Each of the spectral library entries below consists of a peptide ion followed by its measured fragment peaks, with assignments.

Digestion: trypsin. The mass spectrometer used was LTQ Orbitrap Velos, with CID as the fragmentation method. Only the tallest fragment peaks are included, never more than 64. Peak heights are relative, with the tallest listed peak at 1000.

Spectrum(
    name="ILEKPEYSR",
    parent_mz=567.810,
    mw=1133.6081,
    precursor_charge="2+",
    mass=np.array([651.3080, 244.1650, 908.4443, 511.2681, 454.7259, 240.1338, 445.7212, 779.4030, 199.1801, 227.1748, 390.2051, 356.2172, 343.2331, 226.1545, 425.2136, 710.4073, 484.3129, 258.1444, 855.4623, 222.1234, 558.8069, 550.2964, 745.8527, 556.3144, 275.1715, 371.2289, 890.4393, 548.2845, 554.2571, 381.6918, 209.1275, 586.3612, 326.2429, 545.2707, 288.2035, 549.8038, 368.2285, 175.1181, 456.3195, 544.2708, 262.1505, 891.4228, 854.4603, 485.3101, 500.2932, 325.2226, 243.1341, 960.4972, 326.1562]),
    intensity=np.array([1000, 439, 282, 259, 224, 218, 199, 172, 151, 137, 133, 132, 102, 79, 77, 54, 48, 42, 35, 33, 28, 27, 24, 21, 20, 20, 18, 17, 17, 16, 16, 14, 13, 13, 13, 12, 12, 12, 12, 12, 11, 11, 11, 11, 11, 11, 11, 10, 10]),
    label=["y5+", "", "y7+", "y8++", "y7++", "EK-H2O internal", "y7-H2O++", "y6+", "a2+", "b2+", "y6++", "b3+", "", "KP internal", "y3+", "b6+", "b4+", "EK internal", "b7-H2O+", "", "prec-H2O++", "", "", "", "", "LEK internal", "y7-H2O+", "", "y4+", "y6-NH3++", "", "", "", "", "", "", "", "y1+", "a4+", "", "y2+", "y7-NH3+", "", "", "", "", "LE internal", "b8+", "y5++"]
)
Chance of being right: 99%

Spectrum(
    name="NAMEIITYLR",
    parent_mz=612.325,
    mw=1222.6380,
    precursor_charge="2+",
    mass=np.array([665.3972, 552.3141, 451.2661, 907.5225, 355.0691, 778.4823, 753.3492, 1038.5651, 559.2531, 672.3356, 446.1693, 773.3846, 317.1277, 288.2023, 519.7846, 556.8216, 794.9318, 853.4301, 490.2632, 338.1816, 360.2267, 473.3124, 979.5187, 866.4226, 498.2866, 764.4313, 696.3282, 549.2592, 1049.5392, 855.3871, 716.3746, 884.5084, 1007.5779, 783.4129, 595.3186, 511.2511, 569.2911, 698.8727, 358.6910, 530.3343, 247.1437, 600.8326, 594.8167, 586.2949, 677.4067, 601.8261, 926.4308, 219.1490, 699.1259, 445.3173, 474.2680, 600.3508, 766.4233, 936.4377, 532.3345, 756.3526, 655.3124, 918.4382, 522.3029, 440.2514, 499.3064, 651.3563, 804.9040, 542.2250]),
    intensity=np.array([1000, 831, 784, 745, 739, 636, 606, 606, 586, 486, 453, 364, 293, 292, 276, 268, 264, 254, 250, 249, 223, 196, 190, 189, 185, 183, 173, 171, 156, 153, 153, 153, 144, 135, 134, 131, 127, 126, 126, 114, 112, 106, 105, 104, 103, 100, 100, 99, 97, 95, 94, 92, 92, 88, 85, 85, 85, 85, 84, 84, 82, 82, 79, 77]),
    label=["y5+", "y4+", "y3+", "y7+", "", "y6+", "", "y8+", "b5+", "b6+", "b4+", "b7+", "b3+", "y2+", "y8++", "", "", "", "", "", "", "", "", "", "", "", "", "", "b9+", "", "", "", "", "", "", "", "", "", "", "", "", "", "", "", "", "", "", "", "", "", "", "", "", "b8+", "", "b7-NH3+", "b6-NH3+", "b8-H2O+", "", "", "", "", "", "b5-NH3+"]
)
Chance of being right: 99%

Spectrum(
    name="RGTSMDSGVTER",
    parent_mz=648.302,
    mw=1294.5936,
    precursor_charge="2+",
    mass=np.array([639.7916, 586.3309, 631.2383, 639.2974, 576.2913, 1121.4905, 633.3436, 631.3187, 584.3127, 626.2909, 630.3198, 501.2916, 602.3061, 632.3112, 891.3989, 630.7855, 388.1823, 417.2564, 760.3971, 637.8177, 615.3267, 1139.4990, 434.2392, 604.3091, 356.1933, 628.3838, 637.3195, 616.3062, 585.2643, 550.2766, 618.7816, 629.2811, 877.4298, 585.3262, 313.1860, 614.2986, 617.7830, 638.3401, 617.2817, 873.4814, 358.2089, 541.3101, 534.2972, 533.2457, 613.3041, 992.4451, 373.2167, 476.2528, 618.3331, 886.4584, 1053.4969, 620.2801, 321.1555, 792.3231, 231.0973, 304.1624, 763.3481, 372.2239, 487.2984, 561.3073, 269.1240, 532.2844, 625.3009, 661.3258]),
    intensity=np.array([1000, 849, 735, 690, 621, 576, 575, 533, 523, 494, 374, 357, 332, 329, 321, 256, 243, 234, 234, 223, 220, 219, 216, 214, 208, 189, 185, 172, 171, 166, 159, 149, 148, 143, 136, 132, 123, 123, 122, 121, 111, 109, 107, 106, 103, 101, 97, 94, 91, 88, 88, 88, 87, 82, 81, 79, 78, 78, 75, 75, 75, 75, 72, 71]),
    label=["prec-NH3++", "", "b6-NH3+", "prec-H2O++", "", "b11+", "", "", "", "", "y6-H2O+", "", "", "", "b9+", "", "y3-NH3+", "", "", "", "", "y11+", "", "", "", "", "", "", "", "", "", "", "", "", "", "", "", "", "", "", "", "", "", "b5+", "", "b10+", "", "", "", "", "", "", "", "b8+", "", "y2+", "y7+", "", "", "y5+", "", "", "", ""]
)
Chance of being right: 99%